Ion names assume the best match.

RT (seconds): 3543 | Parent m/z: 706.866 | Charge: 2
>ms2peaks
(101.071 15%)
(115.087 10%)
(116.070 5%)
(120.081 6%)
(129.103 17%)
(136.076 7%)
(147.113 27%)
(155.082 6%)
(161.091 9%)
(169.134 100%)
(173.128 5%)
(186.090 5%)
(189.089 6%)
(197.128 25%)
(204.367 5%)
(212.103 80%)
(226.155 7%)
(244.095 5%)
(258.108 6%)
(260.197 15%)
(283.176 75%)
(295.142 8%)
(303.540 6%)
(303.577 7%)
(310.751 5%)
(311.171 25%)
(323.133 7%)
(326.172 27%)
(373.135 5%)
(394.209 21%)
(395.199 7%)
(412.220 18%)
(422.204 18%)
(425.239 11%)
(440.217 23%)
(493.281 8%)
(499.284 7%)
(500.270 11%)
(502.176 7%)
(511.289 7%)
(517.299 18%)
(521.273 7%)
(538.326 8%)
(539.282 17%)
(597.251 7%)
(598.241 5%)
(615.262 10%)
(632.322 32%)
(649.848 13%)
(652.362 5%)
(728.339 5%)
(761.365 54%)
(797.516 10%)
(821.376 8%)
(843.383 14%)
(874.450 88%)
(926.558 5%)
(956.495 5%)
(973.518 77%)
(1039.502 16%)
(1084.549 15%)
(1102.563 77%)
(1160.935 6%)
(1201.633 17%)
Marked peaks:
101.071: Imm-Q
129.103: y1-H2O
147.113: y1
155.082: int GP
169.134: int PV-CO
197.128: int PV
212.103: b3
244.095: int DQ
258.108: int QE
260.197: y2
283.176: a4
311.171: b4
326.172: int PVQ[Deamidated]
373.135: int EDQ
412.220: a5
422.204: b5-H2O
425.239: int PVQ[Deamidated]V
440.217: b5
499.284: y4-H2O
500.270: y4-NH3
502.176: int EDQE
511.289: a6
517.299: y4
521.273: b6-H2O
538.326: int PVQ[Deamidated]VL
539.282: b6
632.322: y5
649.848: y11^2
652.362: b7
761.365: y6
874.450: y7
956.495: y8-NH3
973.518: y8
1084.549: y9-H2O
1102.563: y9
1201.633: y10
Proposed sequence: GGPVQ[Deamidated]VLEDQELK
Match confidence: high, 99%
Molecular formula: C61H101N15O23; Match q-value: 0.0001; Protein: Methanethiol oxidase (SELENBP1, Q2KJ32); Protein's organism: Bos taurus; Measured neutral mass: 1411.717 Da; Order taken from the database: Q10-E11

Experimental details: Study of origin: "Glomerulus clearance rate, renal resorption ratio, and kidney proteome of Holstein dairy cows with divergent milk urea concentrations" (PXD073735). Source organism: Bos taurus. Recorded for this sample: strain: German Holstein; material: kidney cortex and medulla; medium: total mixed ration, 15% crude protein. enzyme=trypsin. Note that the instrument was Q Exactive HF.